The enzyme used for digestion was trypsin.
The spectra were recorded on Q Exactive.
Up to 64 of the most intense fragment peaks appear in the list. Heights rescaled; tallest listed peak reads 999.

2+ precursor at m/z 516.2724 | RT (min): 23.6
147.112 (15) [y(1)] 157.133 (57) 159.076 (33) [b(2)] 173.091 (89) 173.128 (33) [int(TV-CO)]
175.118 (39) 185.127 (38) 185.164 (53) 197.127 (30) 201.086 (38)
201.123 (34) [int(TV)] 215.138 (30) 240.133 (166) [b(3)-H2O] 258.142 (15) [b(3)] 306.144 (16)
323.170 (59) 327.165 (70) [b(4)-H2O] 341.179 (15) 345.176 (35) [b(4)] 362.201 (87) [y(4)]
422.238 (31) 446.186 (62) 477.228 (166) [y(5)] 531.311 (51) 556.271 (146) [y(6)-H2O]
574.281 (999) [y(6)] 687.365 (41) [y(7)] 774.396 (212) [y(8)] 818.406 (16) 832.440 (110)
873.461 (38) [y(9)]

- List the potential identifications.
  GTVSLPN(+0.98)GTGK
Certainty: 0.99
Competing matches: -